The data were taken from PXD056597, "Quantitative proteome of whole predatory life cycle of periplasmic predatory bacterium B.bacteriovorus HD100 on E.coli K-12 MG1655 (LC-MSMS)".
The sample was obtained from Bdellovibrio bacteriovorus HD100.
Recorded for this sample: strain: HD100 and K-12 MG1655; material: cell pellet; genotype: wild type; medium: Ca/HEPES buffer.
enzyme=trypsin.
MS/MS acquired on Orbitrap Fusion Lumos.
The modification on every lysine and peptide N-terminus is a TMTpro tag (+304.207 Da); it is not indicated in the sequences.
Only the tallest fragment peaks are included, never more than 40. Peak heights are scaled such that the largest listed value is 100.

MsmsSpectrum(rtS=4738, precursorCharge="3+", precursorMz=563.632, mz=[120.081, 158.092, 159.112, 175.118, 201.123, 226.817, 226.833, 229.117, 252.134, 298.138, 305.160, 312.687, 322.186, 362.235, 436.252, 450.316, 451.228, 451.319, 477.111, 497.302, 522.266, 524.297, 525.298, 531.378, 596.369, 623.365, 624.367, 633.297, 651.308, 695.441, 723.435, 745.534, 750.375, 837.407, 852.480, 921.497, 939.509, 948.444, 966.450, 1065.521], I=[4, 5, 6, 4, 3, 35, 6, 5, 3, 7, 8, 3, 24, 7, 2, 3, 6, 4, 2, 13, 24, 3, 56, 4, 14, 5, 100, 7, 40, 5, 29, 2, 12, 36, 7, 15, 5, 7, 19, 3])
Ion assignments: y1 175.118; y2 322.186; y3 451.228; y4 522.266; y5 651.308; y6 750.375; y7 837.407; y8 966.450; y9 1065.521; b1 362.235; b2 525.298; b3 624.367; b4 723.435; b5 852.480; b6 939.509; y1-NH3 158.092; y2-NH3 305.160; y5-H2O 633.297; y8-H2O 948.444; b6-H2O 921.497; a2 497.302; a3 596.369; a4 695.441; VE-CO internal 201.123; VE internal 229.117; imm. F 120.081
ID: GYVVESVEAEFR
Posterior probability: 99%
Other candidates: nothing close
Formula: C70[13C]7H118N16[15N]2O24
Intensity explained: 85%
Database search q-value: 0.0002
From protein: Uncharacterized protein (Bd3701, Q6MH57)
Residues: 115-126
Stretches of unproven order: none